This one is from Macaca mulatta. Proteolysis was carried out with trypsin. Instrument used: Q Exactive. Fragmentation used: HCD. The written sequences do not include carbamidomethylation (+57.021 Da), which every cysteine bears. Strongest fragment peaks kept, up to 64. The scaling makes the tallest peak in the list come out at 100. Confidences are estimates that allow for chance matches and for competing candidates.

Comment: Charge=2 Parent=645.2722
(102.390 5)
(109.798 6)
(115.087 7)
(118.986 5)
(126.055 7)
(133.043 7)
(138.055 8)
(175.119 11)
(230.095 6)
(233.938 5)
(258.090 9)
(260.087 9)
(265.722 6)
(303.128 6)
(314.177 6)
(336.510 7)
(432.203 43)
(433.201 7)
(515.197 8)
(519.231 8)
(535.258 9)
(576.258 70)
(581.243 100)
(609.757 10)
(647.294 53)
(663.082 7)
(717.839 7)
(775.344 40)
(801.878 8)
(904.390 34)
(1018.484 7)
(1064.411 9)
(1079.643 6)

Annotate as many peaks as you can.
175.12 (y1) | 432.20 (y3) | 519.23 (y4) | 576.26 (y5) | 647.29 (y6) | 775.34 (y7) | 904.39 (y8) | 1064.41 (y9) | 581.24 (y10^2) | 609.76 (y11^2) | 515.20 (b5) | 230.10 (internal PC-CO) | 258.09 (internal PC) | 133.04 (imm C(cam))

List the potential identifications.
AGPCEQAGSPCR
Posterior probability: 99%
Other candidates: none found

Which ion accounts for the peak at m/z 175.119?
The peak at m/z 175.119 is assigned to y1, which represents the last residue (R), charge 1+.

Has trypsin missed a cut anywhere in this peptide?
Zero.

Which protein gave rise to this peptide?
Protein delta homolog 2 (DLK2, F7G7Y2), residues 132 to 143.